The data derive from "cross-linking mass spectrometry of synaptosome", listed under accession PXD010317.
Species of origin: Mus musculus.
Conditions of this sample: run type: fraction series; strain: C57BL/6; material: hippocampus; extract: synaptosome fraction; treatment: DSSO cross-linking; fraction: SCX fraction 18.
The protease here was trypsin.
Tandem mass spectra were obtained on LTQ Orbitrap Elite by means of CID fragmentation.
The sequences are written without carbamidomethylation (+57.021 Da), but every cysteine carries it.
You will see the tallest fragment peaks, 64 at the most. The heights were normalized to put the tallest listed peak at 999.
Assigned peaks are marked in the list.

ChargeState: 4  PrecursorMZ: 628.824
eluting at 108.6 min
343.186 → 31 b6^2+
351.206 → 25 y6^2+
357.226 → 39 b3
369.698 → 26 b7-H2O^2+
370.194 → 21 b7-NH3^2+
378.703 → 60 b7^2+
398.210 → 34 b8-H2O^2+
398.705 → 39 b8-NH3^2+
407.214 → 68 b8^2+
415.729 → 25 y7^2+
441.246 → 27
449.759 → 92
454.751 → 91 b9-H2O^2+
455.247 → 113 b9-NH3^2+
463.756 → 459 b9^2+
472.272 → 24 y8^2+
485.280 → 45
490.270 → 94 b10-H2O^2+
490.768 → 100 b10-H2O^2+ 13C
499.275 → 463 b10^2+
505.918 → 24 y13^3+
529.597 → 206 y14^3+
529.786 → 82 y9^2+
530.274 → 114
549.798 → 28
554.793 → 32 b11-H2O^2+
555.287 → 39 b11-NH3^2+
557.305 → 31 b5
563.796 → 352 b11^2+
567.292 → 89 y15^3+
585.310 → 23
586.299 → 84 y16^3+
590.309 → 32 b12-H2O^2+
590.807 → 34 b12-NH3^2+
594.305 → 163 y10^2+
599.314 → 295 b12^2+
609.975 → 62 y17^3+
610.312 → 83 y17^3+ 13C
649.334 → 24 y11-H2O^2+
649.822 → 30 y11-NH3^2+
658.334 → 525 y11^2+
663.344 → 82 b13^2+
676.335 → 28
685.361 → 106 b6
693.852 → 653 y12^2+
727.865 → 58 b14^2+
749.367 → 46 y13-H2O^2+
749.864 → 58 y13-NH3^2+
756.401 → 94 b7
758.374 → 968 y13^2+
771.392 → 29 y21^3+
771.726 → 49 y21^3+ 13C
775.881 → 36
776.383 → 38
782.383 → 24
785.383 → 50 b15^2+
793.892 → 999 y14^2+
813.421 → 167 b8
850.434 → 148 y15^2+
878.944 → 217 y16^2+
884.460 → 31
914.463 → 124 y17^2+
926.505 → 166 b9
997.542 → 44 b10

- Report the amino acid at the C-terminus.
  Arginine (R).

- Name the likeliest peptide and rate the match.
  SLREAQAGLAEAQEDLEAERVAR
Confidence: 99%
Also possible: none